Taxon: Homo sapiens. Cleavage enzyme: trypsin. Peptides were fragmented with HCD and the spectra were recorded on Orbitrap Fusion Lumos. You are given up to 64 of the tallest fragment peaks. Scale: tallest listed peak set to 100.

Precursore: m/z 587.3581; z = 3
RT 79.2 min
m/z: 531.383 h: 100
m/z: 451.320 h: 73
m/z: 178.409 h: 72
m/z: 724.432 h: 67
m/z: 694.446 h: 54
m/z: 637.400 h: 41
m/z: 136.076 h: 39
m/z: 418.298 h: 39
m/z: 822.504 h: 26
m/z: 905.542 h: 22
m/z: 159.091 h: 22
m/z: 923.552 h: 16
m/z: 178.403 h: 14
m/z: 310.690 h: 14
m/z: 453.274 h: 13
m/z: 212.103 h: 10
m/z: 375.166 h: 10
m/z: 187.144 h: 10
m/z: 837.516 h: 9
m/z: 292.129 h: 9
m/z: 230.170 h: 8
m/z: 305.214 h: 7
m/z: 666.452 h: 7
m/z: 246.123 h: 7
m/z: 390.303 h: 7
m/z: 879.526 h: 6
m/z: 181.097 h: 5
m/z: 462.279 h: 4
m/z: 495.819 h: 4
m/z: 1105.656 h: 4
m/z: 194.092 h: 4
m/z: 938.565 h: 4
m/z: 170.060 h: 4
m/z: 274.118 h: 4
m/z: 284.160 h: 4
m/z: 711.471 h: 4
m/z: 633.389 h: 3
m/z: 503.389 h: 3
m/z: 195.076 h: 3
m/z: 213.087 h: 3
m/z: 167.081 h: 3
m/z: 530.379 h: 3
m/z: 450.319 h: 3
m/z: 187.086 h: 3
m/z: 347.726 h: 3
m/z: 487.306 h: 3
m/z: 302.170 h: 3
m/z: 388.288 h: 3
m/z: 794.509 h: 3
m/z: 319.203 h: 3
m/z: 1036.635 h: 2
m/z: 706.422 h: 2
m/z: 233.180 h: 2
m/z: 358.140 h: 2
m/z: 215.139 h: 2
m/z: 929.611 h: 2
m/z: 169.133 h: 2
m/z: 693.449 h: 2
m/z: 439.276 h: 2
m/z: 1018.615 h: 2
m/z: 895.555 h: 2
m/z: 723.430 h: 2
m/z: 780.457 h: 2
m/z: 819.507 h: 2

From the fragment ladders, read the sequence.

The precursor is at m/z 587.3581, its charge is 3+, and its neutral mass is 1759.052 Da.

Start at 19.018 (water plus a proton) and follow the y series from the C-terminus:
y1 451.320: +432.302 = K(+304.21)
y2 637.400: +186.080 = W
y3 724.432: +87.032 = S
y4 837.516: +113.084 = L/I
y5 938.565: +101.049 = T
What remains between the final y ion and the whole peptide (MH+)? 821.49 = a gap of unknown composition

The b ions, taken from the N-terminus, build up from a proton (1.007):
b1 418.298: +417.291 = L/I with the terminal +304.21
b2 531.383: +113.085 = L/I
b3 694.446: +163.063 = Y
b4 822.504: +128.058 = Q
b5 923.552: +101.048 = T
b6 1036.635: +113.083 = L/I
The gap from the last b ion to the whole peptide (MH+, less water) is 705.41, which corresponds to a gap of unknown composition

Assigned peptide (tmtpro)-LIYQTLSWK(tmtpro), theoretical mass 1759.053 Da. Note that the steps do not separate L from I.

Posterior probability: 99%
Interpreted peaks:
y(1) 451.320
y(2) 637.400
y(2) 2+ 319.203
y(3) 724.432
y(4) 837.516
y(5) 938.565
b(1) 418.298
b(2) 531.383
b(3) 694.446
b(4) 822.504
b(5) 923.552
b(6) 1036.635
y(2)-NH3 2+ 310.690
y(3)-H2O 706.422
y(4)-H2O 819.507
b(5)-H2O 905.542
b(7)-H2O 1105.656
a(1) 390.303
a(2) 503.389
a(3) 666.452
a(4) 794.509
a(5) 895.555
int(TL-CO) 187.144
int(TL) 215.139
int(SW-CO) 246.123
int(SW) 274.118
int(TLS-H2O) 284.160
int(YQ) 292.129
int(TLS) 302.170
Imm-Y 136.076
Imm-W 159.091
cleaved tag 305.214